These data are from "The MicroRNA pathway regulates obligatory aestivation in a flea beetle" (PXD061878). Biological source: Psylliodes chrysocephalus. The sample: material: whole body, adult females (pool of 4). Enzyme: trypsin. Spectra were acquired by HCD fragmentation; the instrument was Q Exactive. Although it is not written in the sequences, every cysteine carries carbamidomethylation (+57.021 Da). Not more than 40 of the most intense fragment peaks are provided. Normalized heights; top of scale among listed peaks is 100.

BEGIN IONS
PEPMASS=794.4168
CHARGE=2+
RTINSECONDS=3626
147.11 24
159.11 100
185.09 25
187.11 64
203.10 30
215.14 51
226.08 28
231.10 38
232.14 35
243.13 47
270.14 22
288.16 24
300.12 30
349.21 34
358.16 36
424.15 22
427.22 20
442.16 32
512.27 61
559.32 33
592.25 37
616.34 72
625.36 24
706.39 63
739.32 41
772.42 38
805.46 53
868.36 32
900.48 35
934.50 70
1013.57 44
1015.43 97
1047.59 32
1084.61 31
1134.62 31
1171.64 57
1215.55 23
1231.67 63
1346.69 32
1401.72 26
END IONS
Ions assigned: y1 +K (147.11), y3 +TT (349.21), y4 +Y (512.27), y5 +I (625.36), y6 +F (772.42), y7 +Q (900.48), y8 +L (1013.57), y9 +A (1084.61), y10 +S (1171.64), y12 +TE (1401.72), b2 +SV (187.11), b3 +T (288.16), b3-18 (270.14), a2 (159.11)
What it could be:
1. SVTESALQFIYTTK	99%
Modified residues: none
Explained intensity: 35%
Backbone bonds with an ion: 11 of 13
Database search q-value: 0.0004
Protein match: Talin-2 (PSYICH_LOCUS14856, A0A9P0D632)
Observed mass: 1586.819 Da
Residues the ladder does not order: S1-V2
Probably mixed in: LEDPSLEVFGNAGLK, charge 2, m/z 794.92; its peaks: b2 (243.13), b3 (358.16), y6 (559.32), y7 (706.39), y8 (805.46), y9 (934.50), y10 (1047.59), y11 (1134.62), y12 (1231.67), y13 (1346.69)